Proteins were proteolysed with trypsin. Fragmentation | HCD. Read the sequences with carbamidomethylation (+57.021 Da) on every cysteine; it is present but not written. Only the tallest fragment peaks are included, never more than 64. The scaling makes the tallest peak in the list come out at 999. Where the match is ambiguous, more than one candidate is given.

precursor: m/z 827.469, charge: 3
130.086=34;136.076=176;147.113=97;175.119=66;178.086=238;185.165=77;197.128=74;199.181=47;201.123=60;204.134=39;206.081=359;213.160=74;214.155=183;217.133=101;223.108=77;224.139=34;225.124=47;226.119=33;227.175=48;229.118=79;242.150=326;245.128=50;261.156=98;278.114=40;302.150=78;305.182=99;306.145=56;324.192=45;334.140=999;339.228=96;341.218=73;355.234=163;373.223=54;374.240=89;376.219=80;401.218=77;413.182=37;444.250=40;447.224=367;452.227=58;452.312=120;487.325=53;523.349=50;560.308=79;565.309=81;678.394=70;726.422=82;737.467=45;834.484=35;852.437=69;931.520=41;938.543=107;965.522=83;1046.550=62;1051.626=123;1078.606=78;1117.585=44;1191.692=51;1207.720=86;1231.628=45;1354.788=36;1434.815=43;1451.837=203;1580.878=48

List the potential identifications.
[Acetyl]-YQLLQLVEPFGVISNHLILNK
Match confidence: very high, 99%

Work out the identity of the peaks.
y1 147.113
y2 261.156
y3 374.240
y4 487.325
y6 737.467
y8 938.543
y9 1051.626
y11 1207.720
y12 1354.788
y13 1451.837
y13 2+ 726.422
y14 1580.878
b1 206.081
b2 334.140
b3 447.224
b4 560.308
y1-NH3 130.086
y7-NH3 834.484
y13-NH3 1434.815
a1 178.086
a2 306.145
int(LV-CO) 185.165
int(LL-CO) 199.181
int(IS) 201.123
int(LV) 213.160
int(QL-CO) 214.155
int(PF-CO) 217.133
int(LL) 227.175
int(VE) 229.118
int(QL) 242.150
int(PF) 245.128
int(PFG) 302.150
int(QLV) 341.218
int(QLL) 355.234
int(PFGV) 401.218
int(ISNH) 452.227
imm Y 136.076

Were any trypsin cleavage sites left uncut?
Zero.

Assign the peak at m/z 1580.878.
The ion observed at m/z 1580.878 is y14. It represents the last 14 residues (EPFGVISNHLILNK), charge 1+.

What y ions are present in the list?
y1, y2, y3, y4, y6, y8, y9, y11, y12, y13 and y14.

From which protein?
Matrin-3 (MATR3, P43243), residues 413 to 433.